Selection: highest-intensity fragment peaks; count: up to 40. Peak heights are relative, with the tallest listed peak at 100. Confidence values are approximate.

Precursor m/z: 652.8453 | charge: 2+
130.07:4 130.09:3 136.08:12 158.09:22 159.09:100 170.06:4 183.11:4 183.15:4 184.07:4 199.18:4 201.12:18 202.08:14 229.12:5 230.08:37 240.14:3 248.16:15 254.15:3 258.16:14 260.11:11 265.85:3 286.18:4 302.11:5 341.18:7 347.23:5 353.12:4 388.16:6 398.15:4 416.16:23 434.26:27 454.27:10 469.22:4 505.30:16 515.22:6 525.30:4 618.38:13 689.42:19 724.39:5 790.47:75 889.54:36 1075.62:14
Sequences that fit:
* (+57.02)-GDWVTALASVTK, likely, 65%
* GD(+57.02)WVTALASVTK, long shot, 5%
* something else, long shot, 30%
Measured neutral mass: 1303.676 Da
Marked peaks, taking the likeliest candidate: y(1)-NH3 (130.09) | imm. W (159.09) | internal-VT-H2O (183.11) | internal-VT (201.12) | a(2) (202.08) | b(2) (230.08) | y(2) (248.16) | internal-TAL (286.18) | internal-DW (302.11) | y(3) (347.23) | a(3) (388.16) | b(3)-H2O (398.15) | b(3) (416.16) | y(4) (434.26) | y(5) (505.30) | b(4) (515.22) | y(6) (618.38) | y(7) (689.42) | y(8) (790.47) | y(9) (889.54) | y(10) (1075.62)

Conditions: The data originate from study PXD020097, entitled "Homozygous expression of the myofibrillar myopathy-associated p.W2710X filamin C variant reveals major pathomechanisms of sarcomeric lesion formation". Organism(s): Mus musculus. Sample conditions: material: soleus muscle fiber sarcoplasm, laser-microdissected; extract: tryptic digest. Digested with trypsin. Instrument of acquisition: Q Exactive.